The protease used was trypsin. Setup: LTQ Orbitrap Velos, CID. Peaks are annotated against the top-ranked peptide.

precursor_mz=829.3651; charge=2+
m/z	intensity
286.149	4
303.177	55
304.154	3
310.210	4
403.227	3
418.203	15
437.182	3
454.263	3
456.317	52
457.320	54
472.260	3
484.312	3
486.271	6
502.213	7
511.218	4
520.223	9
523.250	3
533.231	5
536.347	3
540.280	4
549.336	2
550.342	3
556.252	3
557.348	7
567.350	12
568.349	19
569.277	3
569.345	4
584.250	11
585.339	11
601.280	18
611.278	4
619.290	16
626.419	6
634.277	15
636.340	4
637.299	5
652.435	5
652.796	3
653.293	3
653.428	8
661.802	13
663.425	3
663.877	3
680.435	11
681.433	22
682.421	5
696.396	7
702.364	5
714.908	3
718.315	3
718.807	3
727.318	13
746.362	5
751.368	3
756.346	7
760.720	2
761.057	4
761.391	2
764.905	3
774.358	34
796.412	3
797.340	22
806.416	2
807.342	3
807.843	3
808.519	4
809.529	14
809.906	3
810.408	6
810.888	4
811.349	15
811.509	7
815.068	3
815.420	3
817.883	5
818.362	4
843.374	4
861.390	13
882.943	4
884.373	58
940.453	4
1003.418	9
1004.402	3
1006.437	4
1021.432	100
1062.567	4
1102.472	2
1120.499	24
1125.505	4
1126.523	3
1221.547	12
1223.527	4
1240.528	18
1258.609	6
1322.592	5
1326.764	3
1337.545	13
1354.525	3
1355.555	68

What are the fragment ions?
y2+ = 303.177, y3+ = 418.203, y4+ = 533.231, y5+ = 634.277, y6+ = 797.340, y7+ = 884.373, y8+ = 1021.432, y8++ = 511.218, y9+ = 1120.499, y10+ = 1221.547, y10++ = 611.278, y11+ = 1322.592, y11++ = 661.802, y12++ = 727.318, b4+ = 437.182, b6+ = 637.299, b7+ = 774.358, b8+ = 861.390, b10+ = 1125.505, b11+ = 1240.528, b12+ = 1355.555, y2-NH3+ = 286.149, y8-H2O+ = 1003.418, y8-NH3+ = 1004.402, y8-H2O++ = 502.213, y11-H2O++ = 652.796, y11-NH3++ = 653.293, y12-H2O++ = 718.315, y12-NH3++ = 718.807, b5-H2O+ = 520.223, b6-H2O+ = 619.290, b7-H2O+ = 756.346, b8-H2O+ = 843.374, b9-H2O+ = 1006.437, b12-H2O+ = 1337.545, a7+ = 746.362

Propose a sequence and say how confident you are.
GFMTTVHSYTN(deam)DQR
Estimated confidence: 99%